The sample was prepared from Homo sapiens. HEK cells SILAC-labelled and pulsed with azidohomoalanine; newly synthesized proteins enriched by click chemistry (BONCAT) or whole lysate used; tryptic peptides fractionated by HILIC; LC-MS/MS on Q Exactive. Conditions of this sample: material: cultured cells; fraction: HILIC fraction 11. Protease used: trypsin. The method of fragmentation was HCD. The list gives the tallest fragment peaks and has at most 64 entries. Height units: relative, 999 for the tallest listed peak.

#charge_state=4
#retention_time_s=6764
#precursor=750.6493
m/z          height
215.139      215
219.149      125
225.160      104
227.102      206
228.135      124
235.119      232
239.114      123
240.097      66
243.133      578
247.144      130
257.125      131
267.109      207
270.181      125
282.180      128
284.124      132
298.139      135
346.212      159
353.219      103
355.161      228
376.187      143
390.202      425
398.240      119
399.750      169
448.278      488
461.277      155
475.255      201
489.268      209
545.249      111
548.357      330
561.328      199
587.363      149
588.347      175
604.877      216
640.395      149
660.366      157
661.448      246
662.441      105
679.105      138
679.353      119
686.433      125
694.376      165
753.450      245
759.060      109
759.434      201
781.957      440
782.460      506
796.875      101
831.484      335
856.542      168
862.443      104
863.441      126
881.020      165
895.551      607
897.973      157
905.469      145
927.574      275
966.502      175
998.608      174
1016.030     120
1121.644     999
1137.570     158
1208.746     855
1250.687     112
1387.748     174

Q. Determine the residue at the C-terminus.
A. That is arginine (R).

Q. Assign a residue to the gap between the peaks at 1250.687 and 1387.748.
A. Here the gap is 137.061, a match for histidine (H) with its residue mass of 137.059.

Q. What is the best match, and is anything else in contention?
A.
1) LGVQQSLGWVHYMIHEPEPHILLFR 99%

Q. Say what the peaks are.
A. 270.181 b3, 398.240 b4, 399.750 y6++, 448.278 y7++, 545.249 HYMI internal, 548.357 y4, 561.328 y9++, 694.376 y11++, 895.551 y7, 897.973 y14++, 966.502 y15++, 1016.030 y16++, 1121.644 y9, 1250.687 y10, 1387.748 y11